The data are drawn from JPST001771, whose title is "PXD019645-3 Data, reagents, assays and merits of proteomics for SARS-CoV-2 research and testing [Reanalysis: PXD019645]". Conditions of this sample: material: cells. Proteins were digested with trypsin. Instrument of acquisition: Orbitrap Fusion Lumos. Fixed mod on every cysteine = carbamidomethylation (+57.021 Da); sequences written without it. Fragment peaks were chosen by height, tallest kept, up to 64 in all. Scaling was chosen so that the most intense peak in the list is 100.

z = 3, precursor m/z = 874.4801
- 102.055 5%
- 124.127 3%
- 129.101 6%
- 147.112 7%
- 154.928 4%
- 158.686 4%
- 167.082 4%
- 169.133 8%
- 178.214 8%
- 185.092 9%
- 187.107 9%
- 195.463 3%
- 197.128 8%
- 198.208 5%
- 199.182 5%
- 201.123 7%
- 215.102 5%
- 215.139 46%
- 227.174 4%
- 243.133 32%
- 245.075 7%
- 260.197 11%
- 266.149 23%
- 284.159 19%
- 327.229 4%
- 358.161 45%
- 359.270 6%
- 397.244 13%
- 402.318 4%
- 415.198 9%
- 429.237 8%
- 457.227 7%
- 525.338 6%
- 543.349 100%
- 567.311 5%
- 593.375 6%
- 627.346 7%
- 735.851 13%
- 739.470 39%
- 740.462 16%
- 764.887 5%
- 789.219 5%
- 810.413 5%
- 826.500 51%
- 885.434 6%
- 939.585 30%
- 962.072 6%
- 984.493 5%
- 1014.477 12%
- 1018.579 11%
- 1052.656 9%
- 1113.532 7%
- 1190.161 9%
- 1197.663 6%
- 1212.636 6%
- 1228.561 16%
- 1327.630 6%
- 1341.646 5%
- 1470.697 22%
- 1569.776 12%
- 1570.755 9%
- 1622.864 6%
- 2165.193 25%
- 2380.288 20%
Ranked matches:
  LEDVEDELIREEVILSPVPSVLK (high)
Modified residues: none
Molecular formula: C117H197N27O40
Calculated monoisotopic mass: 2620.4211 Da
Backbone bonds with an ion: 14 of 22
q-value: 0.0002
Order taken from the database: L1-E2, D6-E11, P17-V18, P19-S20
Peak labels: y5 at 543.349, y8 at 826.500, a2 at 215.139, b3 at 358.161, y7 at 739.470, b2 at 243.133, y9 at 939.585, y19 at 2165.193, int SPV-H2O at 266.149, b12 at 1470.697, int SPV at 284.159, int LSPV at 397.244, b12 2+ at 735.851, b13 at 1569.776, y18 2+ at 1018.579, y2 at 260.197, y21 2+ at 1190.161, y10 at 1052.656, int SV at 187.107, int SP at 185.092, int PV-CO at 169.133, int PV at 197.128, b4 at 457.227, int LS at 201.123, int ED at 245.075, y1 at 147.112, y3 at 359.270, y1-H2O at 129.101, y5-H2O at 525.338, int DV at 215.102, b11 at 1341.646, E immonium at 102.055, int LI-CO at 199.182, int LI at 227.174, int SP-H2O at 167.082